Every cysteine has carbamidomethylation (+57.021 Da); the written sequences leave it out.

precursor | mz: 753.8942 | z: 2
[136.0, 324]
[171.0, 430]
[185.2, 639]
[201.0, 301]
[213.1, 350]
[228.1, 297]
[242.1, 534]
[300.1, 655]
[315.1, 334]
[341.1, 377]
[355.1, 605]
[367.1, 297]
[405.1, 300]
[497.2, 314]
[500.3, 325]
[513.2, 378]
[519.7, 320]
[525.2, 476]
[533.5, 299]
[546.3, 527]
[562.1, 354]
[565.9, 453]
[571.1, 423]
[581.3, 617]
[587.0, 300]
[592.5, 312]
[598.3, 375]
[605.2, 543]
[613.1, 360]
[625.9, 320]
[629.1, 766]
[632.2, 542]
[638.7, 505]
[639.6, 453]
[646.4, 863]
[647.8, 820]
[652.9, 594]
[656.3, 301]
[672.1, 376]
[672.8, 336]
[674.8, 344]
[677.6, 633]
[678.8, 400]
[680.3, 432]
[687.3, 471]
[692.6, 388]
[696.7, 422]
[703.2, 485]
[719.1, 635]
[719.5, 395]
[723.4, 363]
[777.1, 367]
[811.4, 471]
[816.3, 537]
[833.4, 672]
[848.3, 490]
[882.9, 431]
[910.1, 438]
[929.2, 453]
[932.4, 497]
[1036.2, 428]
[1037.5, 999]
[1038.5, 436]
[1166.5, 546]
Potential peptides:
1. IVQAYVNSDQIEK 99%
Molecular formula: C66H107N17O23; Cleavages seen: 5 of 12; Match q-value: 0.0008; Stretches of unproven order: I1-V2, A4-Y5, N7-S8, D9-K13
Assigned peaks: 647.8 y11(2+), 833.4 y7, 1166.5 y10, 632.2 y5, 932.4 y8, 341.1 b3, 213.1 b2, 136.0 Imm-Y

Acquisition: The specimen is from Trichodesmium erythraeum IMS101. Trichodesmium erythraeum IMS101 was grown under replete, iron-limited, phosphorus-limited and Fe/P co-limited conditions. Cell lines had been selected under 380 or 750 ppm CO2 for about 7 years. The study compares label-free proteomes across nutrient and CO2 treatments with three biological replicates each. The sample: strain: IMS101. Digested with trypsin. The peptides were measured on Orbitrap Fusion. The fragment scans are low resolution (about ±0.5 m/z).